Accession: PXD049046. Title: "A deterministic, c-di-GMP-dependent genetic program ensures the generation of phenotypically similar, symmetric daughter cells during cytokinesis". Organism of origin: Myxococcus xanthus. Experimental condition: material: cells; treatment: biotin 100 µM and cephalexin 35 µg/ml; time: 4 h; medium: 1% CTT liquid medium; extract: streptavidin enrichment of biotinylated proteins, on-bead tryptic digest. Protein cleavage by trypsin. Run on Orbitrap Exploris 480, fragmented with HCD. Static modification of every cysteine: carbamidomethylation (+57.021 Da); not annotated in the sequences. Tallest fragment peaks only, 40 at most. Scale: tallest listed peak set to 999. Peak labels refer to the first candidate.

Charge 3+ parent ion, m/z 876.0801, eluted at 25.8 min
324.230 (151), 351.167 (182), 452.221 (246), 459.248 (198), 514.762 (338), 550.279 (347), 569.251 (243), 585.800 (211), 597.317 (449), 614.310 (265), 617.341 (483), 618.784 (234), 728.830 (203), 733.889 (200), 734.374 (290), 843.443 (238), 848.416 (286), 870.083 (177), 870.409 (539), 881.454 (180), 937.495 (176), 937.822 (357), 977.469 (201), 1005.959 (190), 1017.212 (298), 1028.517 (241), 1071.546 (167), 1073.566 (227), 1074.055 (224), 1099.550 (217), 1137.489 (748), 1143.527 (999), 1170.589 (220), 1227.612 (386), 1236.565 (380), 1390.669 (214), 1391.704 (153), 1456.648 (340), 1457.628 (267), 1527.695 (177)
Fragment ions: b9++ 514.76, b10++ 550.28, y9++ 569.25, b11++ 585.80, y5 597.32, b12++ 614.31, b5 617.34, y10++ 618.78, y12++ 728.83, y6 734.37, b7 843.44, y7 848.42, precursor-H2O+++ 870.08, precursor-NH3+++ 870.41, y8 977.47, b9 1028.52, b10 1099.55, y9 1137.49, b11 1170.59, b12 1227.61, y10 1236.57, b13 1390.67, y12 1456.65, y13 1527.70
Possible identities:
#1 FRAELPEGQAAGYVCENHGAFFR | 99%
Mass error: +0.1 ppm; Matched intensity: 64%; Backbone bonds with an ion: 12 of 22; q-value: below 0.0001; Taxon: Myxococcus xanthus; Observed mass: 2625.218 Da